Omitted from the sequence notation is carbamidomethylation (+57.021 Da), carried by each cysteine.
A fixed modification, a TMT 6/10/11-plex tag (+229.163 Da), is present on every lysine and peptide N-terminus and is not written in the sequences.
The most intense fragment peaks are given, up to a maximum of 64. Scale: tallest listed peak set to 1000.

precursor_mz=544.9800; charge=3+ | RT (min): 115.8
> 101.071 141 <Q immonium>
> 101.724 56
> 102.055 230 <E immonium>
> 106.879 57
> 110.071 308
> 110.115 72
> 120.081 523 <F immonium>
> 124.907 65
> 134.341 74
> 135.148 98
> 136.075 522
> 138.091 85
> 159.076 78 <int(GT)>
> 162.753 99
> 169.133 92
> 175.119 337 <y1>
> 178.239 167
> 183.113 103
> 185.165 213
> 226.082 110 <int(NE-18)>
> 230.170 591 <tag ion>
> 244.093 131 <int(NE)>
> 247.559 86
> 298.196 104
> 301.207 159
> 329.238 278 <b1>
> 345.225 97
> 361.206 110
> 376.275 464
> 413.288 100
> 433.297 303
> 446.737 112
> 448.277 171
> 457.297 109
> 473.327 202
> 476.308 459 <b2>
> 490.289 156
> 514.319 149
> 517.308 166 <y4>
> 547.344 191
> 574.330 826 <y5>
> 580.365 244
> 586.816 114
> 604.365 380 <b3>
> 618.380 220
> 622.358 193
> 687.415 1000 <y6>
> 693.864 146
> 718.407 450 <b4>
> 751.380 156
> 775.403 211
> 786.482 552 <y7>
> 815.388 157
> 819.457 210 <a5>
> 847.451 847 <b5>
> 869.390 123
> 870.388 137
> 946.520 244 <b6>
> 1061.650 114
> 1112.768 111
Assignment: VFQNEVLGTLQR (prob. 99%)
Chemical formula: C70[13C]4H122N19[15N]O21
Error: -1.0 ppm
Explained intensity: 54%
Backbone bonds with an ion: 9 of 11
Source protein: Translation initiation factor eIF2B subunit epsilon (EIF2B5, A0ABI7ZZH3)
Protein's organism: Felis catus

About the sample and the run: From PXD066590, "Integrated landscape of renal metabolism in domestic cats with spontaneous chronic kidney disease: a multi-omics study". The sample was prepared from Felis catus. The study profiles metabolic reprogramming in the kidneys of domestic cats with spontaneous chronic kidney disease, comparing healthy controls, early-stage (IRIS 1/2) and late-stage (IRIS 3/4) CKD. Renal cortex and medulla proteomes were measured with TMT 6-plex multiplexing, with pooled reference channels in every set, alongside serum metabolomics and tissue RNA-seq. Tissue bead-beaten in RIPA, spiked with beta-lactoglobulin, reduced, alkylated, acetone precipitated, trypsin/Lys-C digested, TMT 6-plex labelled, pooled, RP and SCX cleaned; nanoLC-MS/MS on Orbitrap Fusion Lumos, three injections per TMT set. Conditions of this sample: material: kidney medulla. Digestion: trypsin. The mass spectrometer used for acquisition was Orbitrap Fusion Lumos.